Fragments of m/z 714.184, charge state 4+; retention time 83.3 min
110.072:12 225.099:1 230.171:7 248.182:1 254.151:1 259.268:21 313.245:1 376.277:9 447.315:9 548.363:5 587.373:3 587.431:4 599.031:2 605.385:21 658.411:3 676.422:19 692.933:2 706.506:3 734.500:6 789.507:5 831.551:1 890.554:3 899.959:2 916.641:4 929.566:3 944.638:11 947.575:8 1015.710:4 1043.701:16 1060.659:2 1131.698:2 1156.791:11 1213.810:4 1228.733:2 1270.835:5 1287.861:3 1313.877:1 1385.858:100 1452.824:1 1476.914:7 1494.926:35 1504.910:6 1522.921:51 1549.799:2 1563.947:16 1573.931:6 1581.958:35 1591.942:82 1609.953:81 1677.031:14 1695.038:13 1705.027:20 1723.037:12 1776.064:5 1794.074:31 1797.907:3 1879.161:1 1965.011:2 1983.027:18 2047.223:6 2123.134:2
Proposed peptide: (+229.16)-K(+229.16)FPLVLGGDHSIAIGTLAGTAK(+229.16), probability 0.99
Modified residues: a TMT 6/10/11-plex tag on the N-terminus, a TMT 6/10/11-plex tag on K1 and a TMT 6/10/11-plex tag on K22
Calculated monoisotopic mass: 2852.7096 Da
Explained intensity: 86%
Source protein: Arginase (rocF, P39138)
Residues: 88-109
Fragment matches:
376.277	y1
447.315	y2
548.363	y3
605.385	y4
676.422	y5
789.507	y6
890.554	y7
947.575	y8
1060.659	y9
1131.698	y10
587.431	b1
734.500	b2
831.551	b3
944.638	b4
1043.701	b5
1156.791	b6
1213.810	b7
1270.835	b8
1385.858	b9
1522.921	b10
1609.953	b11
1723.037	b12
1794.074	b13
587.373	y4-H2O
658.411	y5-H2O
929.566	y8-H2O
1504.910	b10-H2O
1591.942	b11-H2O
1705.027	b12-H2O
1776.064	b13-H2O
2047.223	b16-H2O
706.506	a2
916.641	a4
1015.710	a5
1494.926	a10
1581.958	a11
1695.038	a12
225.099	int(HS)
110.072	imm(H)
230.171	tag ion

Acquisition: Sample organism: Bacillus subtilis PY79. Sample conditions: strain: PY79; material: mature spores; extract: high pH reversed-phase peptide fraction; fraction: 8. Enzyme used for proteolysis: trypsin. Which instrument? Orbitrap Fusion.